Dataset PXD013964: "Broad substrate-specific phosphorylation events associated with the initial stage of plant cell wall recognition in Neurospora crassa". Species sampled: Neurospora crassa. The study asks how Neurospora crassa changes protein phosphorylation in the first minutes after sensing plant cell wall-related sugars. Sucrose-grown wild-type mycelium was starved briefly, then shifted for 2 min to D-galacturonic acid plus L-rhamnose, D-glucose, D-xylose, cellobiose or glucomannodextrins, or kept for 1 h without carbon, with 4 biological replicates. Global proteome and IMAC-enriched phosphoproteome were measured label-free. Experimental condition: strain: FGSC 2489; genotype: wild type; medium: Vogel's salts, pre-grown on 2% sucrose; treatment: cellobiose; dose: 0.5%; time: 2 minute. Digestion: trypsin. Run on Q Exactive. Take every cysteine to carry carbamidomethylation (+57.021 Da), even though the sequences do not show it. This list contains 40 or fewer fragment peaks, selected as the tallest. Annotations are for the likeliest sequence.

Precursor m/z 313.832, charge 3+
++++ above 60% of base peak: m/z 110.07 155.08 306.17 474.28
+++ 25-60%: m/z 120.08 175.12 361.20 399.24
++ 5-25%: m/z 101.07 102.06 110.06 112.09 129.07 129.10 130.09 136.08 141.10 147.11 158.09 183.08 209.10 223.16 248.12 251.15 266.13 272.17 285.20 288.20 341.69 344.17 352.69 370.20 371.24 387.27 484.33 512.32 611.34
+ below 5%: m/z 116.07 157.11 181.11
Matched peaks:
- 101.07: internal-AG-CO
- 102.06: a1
- 110.07: immonium H
- 112.09: immonium R-NH3
- 129.07: internal-AG
- 157.11: y1-H2O
- 158.09: y1-NH3
- 175.12: y1
- 181.11: internal-AH-CO
- 183.08: b2-H2O
- 209.10: internal-AH
- 223.16: internal-HL-CO
- 251.15: internal-HL
- 266.13: internal-GAH
- 306.17: y4++
- 341.69: y5++
- 344.17: y2-NH3
- 361.20: y2
- 370.20: y6++
- 474.28: y3
- 611.34: y4
Ranked matches:
1) EAGAHLWR 99%
PTMs: none | Monoisotopic mass: 938.4722 Da | Explained intensity: 66% | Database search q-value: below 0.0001 | Organism: Neurospora crassa | Residues the ladder does not order: E1-A2